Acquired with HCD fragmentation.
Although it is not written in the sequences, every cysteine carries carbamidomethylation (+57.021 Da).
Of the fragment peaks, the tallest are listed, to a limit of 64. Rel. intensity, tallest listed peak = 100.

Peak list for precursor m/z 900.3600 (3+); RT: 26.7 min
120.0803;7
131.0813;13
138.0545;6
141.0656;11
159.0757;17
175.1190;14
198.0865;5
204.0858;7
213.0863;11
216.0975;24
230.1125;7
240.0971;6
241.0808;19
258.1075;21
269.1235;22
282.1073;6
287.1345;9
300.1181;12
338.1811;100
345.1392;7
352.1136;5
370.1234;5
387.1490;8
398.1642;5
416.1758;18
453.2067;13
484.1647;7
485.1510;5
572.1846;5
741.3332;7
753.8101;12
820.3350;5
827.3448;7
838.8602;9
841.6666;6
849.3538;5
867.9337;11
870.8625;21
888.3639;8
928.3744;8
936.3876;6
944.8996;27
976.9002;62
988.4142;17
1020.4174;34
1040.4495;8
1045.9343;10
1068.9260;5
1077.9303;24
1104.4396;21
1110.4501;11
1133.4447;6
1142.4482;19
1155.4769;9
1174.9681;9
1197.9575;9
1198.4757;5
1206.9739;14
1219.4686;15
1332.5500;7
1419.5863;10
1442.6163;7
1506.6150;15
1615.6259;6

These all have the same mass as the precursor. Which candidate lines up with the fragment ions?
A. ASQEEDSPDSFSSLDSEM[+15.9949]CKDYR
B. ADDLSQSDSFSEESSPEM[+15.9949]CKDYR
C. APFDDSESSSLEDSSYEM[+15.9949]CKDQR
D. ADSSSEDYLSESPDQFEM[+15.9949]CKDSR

A fits best.

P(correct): 0.99
Peak labels: 120.08 (immonium F) | 131.08 (a2) | 141.07 (b2-18) | 159.08 (b2) | 175.12 (y1) | 198.09 (internal SQ-18) | 213.09 (internal PD) | 216.10 (internal SQ) | 230.11 (internal QE-28) | 240.10 (internal QE-18) | 258.11 (internal QE) | 269.12 (b3-18) | 282.11 (internal DSP-18) | 287.13 (b3) | 300.12 (internal DSP) | 338.18 (y2) | 345.14 (internal SQE) | 387.15 (internal QEE) | 398.16 (b4-18) | 416.18 (b4) | 453.21 (y3) | 741.33 (y5) | 753.81 (y12^2) | 827.34 (y13^2) | 838.86 (y14-64^2) | 870.86 (y14^2) | 888.36 (y6) | 928.37 (y15^2) | 944.90 (y16-64^2) | 976.90 (y16^2) | 988.41 (y17-64^2) | 1020.42 (y17^2) | 1040.45 (y8-64) | 1045.93 (y18-64^2) | 1068.93 (y18-18^2) | 1077.93 (y18^2) | 1104.44 (y8) | 1110.45 (y19-64^2) | 1133.44 (y19-18^2) | 1142.45 (y19^2) | 1155.48 (y9-64) | 1174.97 (y20-64^2) | 1197.96 (y20-18^2) | 1206.97 (y20^2) | 1219.47 (y9) | 1332.55 (y10) | 1419.59 (y11) | 1442.62 (y12-64) | 1506.62 (y12)